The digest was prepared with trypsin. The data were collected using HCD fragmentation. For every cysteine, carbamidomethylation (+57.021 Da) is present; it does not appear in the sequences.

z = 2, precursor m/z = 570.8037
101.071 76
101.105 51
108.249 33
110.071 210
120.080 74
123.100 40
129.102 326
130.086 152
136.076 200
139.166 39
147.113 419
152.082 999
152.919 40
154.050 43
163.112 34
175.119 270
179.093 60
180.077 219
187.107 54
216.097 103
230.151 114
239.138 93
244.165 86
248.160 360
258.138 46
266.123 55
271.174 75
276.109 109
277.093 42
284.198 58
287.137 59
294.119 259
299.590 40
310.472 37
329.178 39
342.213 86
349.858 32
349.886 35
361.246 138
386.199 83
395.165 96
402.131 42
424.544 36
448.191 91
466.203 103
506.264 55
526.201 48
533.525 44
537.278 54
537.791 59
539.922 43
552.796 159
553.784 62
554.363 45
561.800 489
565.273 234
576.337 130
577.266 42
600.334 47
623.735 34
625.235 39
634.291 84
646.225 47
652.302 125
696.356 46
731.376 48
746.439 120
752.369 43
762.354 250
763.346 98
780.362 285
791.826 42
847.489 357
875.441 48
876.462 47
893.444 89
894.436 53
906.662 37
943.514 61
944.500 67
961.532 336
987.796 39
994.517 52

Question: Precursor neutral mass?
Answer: Subtract 1.00728 from the m/z and multiply the result by 2: 1139.593 Da.

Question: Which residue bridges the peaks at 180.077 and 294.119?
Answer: A gap of 114.042 fits asparagine (N), residue mass 114.043.

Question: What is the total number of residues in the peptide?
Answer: Its length is 10 residues.

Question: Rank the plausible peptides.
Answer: [+42.0106]-HNTAVSQLTK
Estimated confidence: confident

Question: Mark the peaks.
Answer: {"147.113": "y1", "248.160": "y2", "361.246": "y3", "576.337": "y5", "746.439": "y7", "847.489": "y8", "961.532": "y9", "180.077": "b1", "294.119": "b2", "395.165": "b3", "466.203": "b4", "565.273": "b5", "652.302": "b6", "780.362": "b7", "893.444": "b8", "129.102": "y1-H2O", "130.086": "y1-NH3", "230.151": "y2-H2O", "943.514": "y9-H2O", "944.500": "y9-NH3", "276.109": "b2-H2O", "277.093": "b2-NH3", "448.191": "b4-H2O", "634.291": "b6-H2O", "762.354": "b7-H2O", "763.346": "b7-NH3", "875.441": "b8-H2O", "152.082": "a1", "266.123": "a2", "537.278": "a5", "752.369": "a7", "561.800": "parent-H2O^2+", "187.107": "VS internal", "216.097": "NT internal", "101.071": "Q immonium", "110.071": "H immonium"}

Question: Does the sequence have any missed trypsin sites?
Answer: None.

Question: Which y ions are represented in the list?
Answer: y1, y2, y3, y5, y7, y8 and y9.

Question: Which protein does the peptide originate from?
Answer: Structural maintenance of chromosomes protein 4 (SMC4, Q9NTJ3), residues 513 to 522.